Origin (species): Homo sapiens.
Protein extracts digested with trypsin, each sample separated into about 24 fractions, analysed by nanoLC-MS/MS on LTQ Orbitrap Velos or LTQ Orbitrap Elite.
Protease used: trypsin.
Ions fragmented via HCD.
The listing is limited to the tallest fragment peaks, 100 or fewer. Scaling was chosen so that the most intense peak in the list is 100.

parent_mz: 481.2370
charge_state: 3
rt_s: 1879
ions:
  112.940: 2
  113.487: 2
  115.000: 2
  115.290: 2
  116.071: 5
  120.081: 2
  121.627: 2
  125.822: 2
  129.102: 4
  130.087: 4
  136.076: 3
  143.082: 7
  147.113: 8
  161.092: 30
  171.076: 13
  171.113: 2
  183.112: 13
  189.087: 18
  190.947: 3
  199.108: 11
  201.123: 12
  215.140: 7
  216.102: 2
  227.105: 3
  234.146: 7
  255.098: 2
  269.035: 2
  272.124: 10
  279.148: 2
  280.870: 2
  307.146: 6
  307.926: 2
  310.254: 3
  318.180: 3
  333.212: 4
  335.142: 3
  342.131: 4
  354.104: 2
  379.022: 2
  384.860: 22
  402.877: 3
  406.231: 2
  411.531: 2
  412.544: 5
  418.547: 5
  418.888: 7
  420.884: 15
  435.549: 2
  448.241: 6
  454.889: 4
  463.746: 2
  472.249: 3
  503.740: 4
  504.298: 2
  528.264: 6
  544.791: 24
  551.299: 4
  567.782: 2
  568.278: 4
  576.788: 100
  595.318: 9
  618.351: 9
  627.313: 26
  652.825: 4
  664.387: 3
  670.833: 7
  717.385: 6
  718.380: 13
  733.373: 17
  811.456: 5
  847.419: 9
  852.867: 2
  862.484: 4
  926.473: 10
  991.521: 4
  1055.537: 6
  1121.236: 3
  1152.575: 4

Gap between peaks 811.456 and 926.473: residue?
Gap 115.017: aspartate (D), residue mass 115.027.

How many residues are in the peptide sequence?
The peptide is 12 residues long.

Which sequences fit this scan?
- TSTPEDFIRM[+15.9949]TK	99%

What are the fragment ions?
116.071 = y2-NH3(2+), 120.081 = immonium F, 129.102 = y1-H2O, 130.087 = y1-NH3, 147.113 = y1, 161.092 = a2, 171.076 = b2-H2O, 171.113 = internal TP-CO, 189.087 = b2, 199.108 = internal TP, 227.105 = internal PE, 272.124 = b3-H2O, 342.131 = internal PED, 384.860 = y9(3+), 406.231 = y6(2+), 418.547 = y10(3+), 463.746 = y7(2+), 528.264 = y8(2+), 544.791 = y9-CH4SO(2+), 551.299 = y4, 567.782 = y9-H2O(2+), 568.278 = y9-NH3(2+), 576.788 = y9(2+), 595.318 = y10-CH4SO(2+), 627.313 = y10(2+), 664.387 = y5, 670.833 = y11(2+), 811.456 = y6, 862.484 = y7-CH4SO, 926.473 = y7, 991.521 = y8-CH4SO, 1055.537 = y8, 1152.575 = y9